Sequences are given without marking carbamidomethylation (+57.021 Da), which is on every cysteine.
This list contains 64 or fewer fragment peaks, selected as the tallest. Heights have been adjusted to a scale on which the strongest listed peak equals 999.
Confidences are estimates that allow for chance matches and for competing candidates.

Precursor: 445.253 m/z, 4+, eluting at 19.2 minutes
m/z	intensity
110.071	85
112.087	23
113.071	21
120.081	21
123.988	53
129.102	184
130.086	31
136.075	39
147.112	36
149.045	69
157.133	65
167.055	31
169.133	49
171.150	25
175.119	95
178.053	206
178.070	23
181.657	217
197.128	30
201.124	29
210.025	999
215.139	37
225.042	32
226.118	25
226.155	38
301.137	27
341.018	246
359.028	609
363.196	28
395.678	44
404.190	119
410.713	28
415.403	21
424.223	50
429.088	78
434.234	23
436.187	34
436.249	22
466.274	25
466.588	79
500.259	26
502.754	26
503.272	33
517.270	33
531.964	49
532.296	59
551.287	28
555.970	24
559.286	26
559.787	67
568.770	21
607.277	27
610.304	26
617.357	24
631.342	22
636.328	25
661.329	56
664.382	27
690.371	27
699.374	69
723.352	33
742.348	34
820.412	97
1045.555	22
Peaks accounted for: y1 +R = 175.119 | y3 +TS = 363.196 | y4 +A = 434.234 | y6 +TT = 636.328 | y7 +S = 723.352 | y8 +P = 820.412 | y8 2+ = 410.713 | y10 +PK = 1045.555 | y13 2+ +HSK = 699.374 | y13 3+ = 466.588 | y15 3+ +PV = 531.964 | y5-H2O = 517.270 | y13-H2O 2+ = 690.371 | b13-NH3 2+ = 664.382 | a2 = 157.133 | Imm-H = 110.071 | Imm-R-NH3 = 112.087 | y15 3+ isotope = 532.296
Match: LAPVHSKPKPSTTATSR
Estimated probability: 99%
Alternatives: n/a
Modified residues: none
Stretches of unproven order: L1-A2, P3-V4, H5-K7, P8-K9, T15-S16

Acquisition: This one is from Mus musculus. Cleaved with trypsin. Fragmentation: HCD; instrument: Orbitrap Eclipse.